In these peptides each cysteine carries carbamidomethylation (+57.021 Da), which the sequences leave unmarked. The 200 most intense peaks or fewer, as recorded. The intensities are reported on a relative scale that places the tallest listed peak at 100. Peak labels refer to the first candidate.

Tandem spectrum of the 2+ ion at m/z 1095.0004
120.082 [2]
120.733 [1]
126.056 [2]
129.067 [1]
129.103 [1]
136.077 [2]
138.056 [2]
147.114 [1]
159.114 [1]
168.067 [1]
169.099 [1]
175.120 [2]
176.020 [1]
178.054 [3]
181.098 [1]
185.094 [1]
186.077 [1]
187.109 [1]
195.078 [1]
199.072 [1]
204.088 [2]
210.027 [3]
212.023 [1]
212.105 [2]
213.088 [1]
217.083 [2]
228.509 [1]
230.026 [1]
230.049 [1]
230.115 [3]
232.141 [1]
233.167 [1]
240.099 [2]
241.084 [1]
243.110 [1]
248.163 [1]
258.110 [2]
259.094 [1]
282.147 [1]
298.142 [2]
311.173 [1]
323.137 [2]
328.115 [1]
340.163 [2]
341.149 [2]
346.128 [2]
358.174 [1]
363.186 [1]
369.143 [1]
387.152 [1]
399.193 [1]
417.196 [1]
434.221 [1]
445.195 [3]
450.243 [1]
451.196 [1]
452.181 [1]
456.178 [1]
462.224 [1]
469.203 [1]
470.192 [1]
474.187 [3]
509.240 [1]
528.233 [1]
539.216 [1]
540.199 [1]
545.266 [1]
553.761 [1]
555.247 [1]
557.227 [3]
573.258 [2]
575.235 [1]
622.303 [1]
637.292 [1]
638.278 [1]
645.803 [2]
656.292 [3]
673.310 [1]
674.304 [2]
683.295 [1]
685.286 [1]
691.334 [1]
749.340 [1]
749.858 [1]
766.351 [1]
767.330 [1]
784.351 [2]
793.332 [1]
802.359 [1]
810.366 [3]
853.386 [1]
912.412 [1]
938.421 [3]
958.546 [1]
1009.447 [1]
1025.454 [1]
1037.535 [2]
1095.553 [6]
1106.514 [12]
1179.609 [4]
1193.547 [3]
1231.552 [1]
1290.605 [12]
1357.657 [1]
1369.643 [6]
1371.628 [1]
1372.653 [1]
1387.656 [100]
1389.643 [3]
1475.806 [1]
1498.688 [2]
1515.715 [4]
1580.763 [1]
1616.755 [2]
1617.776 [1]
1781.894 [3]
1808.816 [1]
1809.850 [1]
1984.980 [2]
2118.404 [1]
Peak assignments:
internal-AG: 129.067
a2: 159.114
b2-H2O: 169.099
y1: 175.120
internal-PS: 185.094
b2: 187.109
internal-SE-H2O: 199.072
internal-QT-H2O: 212.105
internal-SE: 217.083
internal-QT: 230.115
y2: 232.141
internal-EQ-H2O: 240.099
internal-EE-H2O: 241.084
internal-EQ: 258.110
internal-EE: 259.094
internal-PPS: 282.147
b3-H2O: 298.142
internal-SEE-H2O: 328.115
internal-QTQ-H2O: 340.163
internal-SEE: 346.128
internal-QTQ: 358.174
y3: 363.186
internal-EEQ-H2O: 369.143
internal-EEQ: 387.152
y4-NH3: 417.196
y4: 434.221
b4: 445.195
internal-SEEQ: 474.187
y12++: 553.761
b5-H2O: 555.247
b5: 573.258
y6: 622.303
y14-NH3++: 637.292
y14++: 645.803
b6-H2O: 656.292
b6: 674.304
b7-H2O: 784.351
y8-NH3: 793.332
b7: 802.359
y8: 810.366
y10: 938.421
y12: 1106.514
y13: 1193.547
y14: 1290.605
y15-H2O: 1369.643
y15: 1387.656
y16-NH3: 1498.688
y16: 1515.715
y17: 1616.755
b19-H2O: 1808.816
Assignment: VSEEQTQPPSPAGAGMSTAMGR
Posterior probability: 0.99
PTMs: none
Formula: C88H145N27O34S2
Precursor error: -1.2 ppm
Matched intensity: 72%
Bonds covered: 15 of 21
Observed mass: 2187.986 Da

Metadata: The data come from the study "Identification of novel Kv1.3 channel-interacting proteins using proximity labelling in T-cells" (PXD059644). Derived from Homo sapiens. Sample details: strain: Jurkat clone E6-1; material: cells; medium: RPMI-1640 with 10% FBS. Digestion protease: trypsin. Instrument of acquisition: Q Exactive. Peaks come from MaxQuant's processed lists, in which most multiply charged fragments are given as 1+.